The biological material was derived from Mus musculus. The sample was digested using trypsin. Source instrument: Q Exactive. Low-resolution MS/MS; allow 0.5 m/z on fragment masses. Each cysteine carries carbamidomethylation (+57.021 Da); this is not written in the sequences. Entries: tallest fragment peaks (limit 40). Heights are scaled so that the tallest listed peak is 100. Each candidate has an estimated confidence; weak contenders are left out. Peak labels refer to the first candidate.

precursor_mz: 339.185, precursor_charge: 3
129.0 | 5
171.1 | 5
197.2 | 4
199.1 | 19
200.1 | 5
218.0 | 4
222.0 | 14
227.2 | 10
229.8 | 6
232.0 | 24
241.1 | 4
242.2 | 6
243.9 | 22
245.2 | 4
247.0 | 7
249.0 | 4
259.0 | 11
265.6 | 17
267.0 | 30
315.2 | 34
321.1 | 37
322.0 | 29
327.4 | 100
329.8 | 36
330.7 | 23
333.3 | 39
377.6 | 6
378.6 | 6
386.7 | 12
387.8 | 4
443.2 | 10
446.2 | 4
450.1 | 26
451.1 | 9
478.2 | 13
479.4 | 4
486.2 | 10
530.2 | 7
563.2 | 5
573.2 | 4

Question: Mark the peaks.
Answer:
333.3 → prec-H2O(3+)
243.9 → b3 or b5(2+)
265.6 → y5(2+)
222.0 → y4(2+)
386.7 → y7(2+)
443.2 → y4
486.2 → b5
530.2 → y5
573.2 → b6

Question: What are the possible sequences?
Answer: GGEELSAPKK
Assignment confidence: 0.99
Other possibilities: n/a